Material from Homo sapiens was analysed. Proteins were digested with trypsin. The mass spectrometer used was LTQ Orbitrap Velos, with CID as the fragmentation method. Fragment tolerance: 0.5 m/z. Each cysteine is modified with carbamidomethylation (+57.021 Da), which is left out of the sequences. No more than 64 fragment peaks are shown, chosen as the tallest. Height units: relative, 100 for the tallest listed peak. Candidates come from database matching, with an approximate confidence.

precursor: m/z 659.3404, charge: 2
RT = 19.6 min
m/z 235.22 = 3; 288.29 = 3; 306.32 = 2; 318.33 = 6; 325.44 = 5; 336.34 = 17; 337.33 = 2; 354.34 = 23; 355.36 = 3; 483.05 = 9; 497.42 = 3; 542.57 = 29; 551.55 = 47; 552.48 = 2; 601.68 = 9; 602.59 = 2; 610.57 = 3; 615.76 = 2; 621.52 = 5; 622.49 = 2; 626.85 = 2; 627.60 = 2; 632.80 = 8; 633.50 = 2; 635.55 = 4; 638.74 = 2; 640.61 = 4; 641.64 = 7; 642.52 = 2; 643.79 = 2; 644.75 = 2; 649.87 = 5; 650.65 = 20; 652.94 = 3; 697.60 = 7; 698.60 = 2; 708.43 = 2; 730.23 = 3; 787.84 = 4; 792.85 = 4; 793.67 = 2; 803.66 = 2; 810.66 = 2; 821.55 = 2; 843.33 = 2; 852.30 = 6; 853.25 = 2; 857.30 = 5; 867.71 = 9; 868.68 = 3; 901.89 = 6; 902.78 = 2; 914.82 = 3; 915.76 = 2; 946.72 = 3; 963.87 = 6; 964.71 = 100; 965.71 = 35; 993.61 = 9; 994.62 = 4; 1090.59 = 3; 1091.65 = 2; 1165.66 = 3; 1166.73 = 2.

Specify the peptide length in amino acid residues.
13 residues long.

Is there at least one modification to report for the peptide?
Yes. What should be reported: a heavy SILAC label on K13.

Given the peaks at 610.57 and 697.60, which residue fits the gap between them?
The observed gap, 87.03, agrees with the residue mass of serine (S), 87.03.

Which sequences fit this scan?
- SEHPGLSIGDTAK(+6.02) (confidence 99%)

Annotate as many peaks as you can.
325.44 [y3], 336.34 [b3-H2O], 354.34 [b3], 355.36 [b3 isotope], 483.05 [y10²⁺], 497.42 [y5], 542.57 [y11-H2O²⁺], 551.55 [y11²⁺], 610.57 [y6], 621.52 [b6], 622.49 [b6 isotope], 650.65 [precursor-H2O²⁺], 697.60 [y7], 698.60 [y7 isotope], 810.66 [y8], 867.71 [y9], 868.68 [y9 isotope], 946.72 [y10-H2O], 964.71 [y10], 965.71 [y10 isotope], 993.61 [b10], 994.62 [b10 isotope], 1165.66 [b12], 1166.73 [b12 isotope]

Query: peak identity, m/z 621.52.
m/z 621.52 is assigned as b6, that is, the first 6 residues (SEHPGL), charge 1+.

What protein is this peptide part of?
High mobility group protein B2 (HMGB2, P26583), residues 115 to 127.